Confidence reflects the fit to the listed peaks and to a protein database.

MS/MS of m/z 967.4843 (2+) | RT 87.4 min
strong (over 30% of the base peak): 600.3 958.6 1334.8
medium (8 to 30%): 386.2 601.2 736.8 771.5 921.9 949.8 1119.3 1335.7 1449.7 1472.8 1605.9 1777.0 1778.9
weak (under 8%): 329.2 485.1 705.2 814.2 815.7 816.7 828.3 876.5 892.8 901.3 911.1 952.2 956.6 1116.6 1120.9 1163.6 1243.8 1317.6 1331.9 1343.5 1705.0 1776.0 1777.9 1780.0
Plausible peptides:
  [TMT6plex]-VGVDGNGGAC[Carbamidomethyl]LNELSSR | confident, 99%
Formula: C75[13C]4H133N24[15N]O29S | Precursor mass error: +0.7 ppm | Share of listed intensity explained: 69% | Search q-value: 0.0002 | From protein: Carbohydrate kinase family protein (PAPYR_4994, A0ABQ8UK58) | Position in protein: 82-98 | Organism: Paratrimastix pyriformis | Measured neutral mass: 1932.954 Da | Residues the ladder does not order: G5-N6, G8-A9, L14-R17
Peak annotations: 1334.8 y13, 600.3 b4, 958.6 parent-H2O++, 1605.9 y16, 1335.7 y13 isotope, 386.2 b2, 1449.7 y14, 1472.8 b13, 771.5 b6, 601.2 b4 isotope, 329.2 b1, 828.3 b7, 956.6 b9, 705.2 y6, 1317.6 y13-NH3, 1343.5 b12, 1163.6 y11, 1116.6 b10

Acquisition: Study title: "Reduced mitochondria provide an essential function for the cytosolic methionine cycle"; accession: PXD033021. Sampled organism(s): Paratrimastix pyriformis. The protease used was trypsin. Which instrument and fragmentation? Orbitrap Fusion and CID. Fragment tolerance: 0.5 m/z.